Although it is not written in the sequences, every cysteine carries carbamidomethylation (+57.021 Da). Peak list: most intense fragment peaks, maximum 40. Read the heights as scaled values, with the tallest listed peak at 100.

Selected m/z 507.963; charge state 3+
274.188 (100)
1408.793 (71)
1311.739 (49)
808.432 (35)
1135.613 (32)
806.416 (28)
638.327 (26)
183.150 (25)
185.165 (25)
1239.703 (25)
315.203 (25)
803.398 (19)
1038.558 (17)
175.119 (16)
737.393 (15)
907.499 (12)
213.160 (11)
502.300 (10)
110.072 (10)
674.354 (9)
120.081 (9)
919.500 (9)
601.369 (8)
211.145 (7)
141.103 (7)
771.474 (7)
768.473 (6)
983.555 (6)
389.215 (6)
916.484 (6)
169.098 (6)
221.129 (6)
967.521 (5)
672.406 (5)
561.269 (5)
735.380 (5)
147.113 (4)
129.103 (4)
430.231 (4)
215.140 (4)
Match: IPATRPDVAVLDVR
Confidence in the match: secure, 99%
Runners-up: none
Modified residues: none | Explained intensity: 57% | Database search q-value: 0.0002 | Precursor neutral mass: 1520.867 Da | Order taken from the database: A3-R5, P6-D7
Fragment annotation: 175.119 = y1, 274.188 = y2, 389.215 = y3, 502.300 = y4, 601.369 = y5, 672.406 = y6, 771.474 = y7, 983.555 = y9, 1311.739 = y12, 1408.793 = y13, 211.145 = b2, 183.150 = a2, 141.103 = internal-PA-CO, 169.098 = internal-PA, 185.165 = internal-VL-CO, 213.160 = internal-VL, 638.327 = internal-PATRPD

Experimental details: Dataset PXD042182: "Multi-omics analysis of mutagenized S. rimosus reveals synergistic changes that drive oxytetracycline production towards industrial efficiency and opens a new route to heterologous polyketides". The analysed material came from Streptomyces rimosus subsp. rimosus. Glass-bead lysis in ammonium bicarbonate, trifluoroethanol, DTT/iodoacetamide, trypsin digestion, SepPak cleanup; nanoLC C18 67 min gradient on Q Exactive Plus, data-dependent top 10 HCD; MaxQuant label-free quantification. Cleavage enzyme: trypsin. Fragment m/z values are singly charged equivalents where a charge could be assigned, and as recorded otherwise.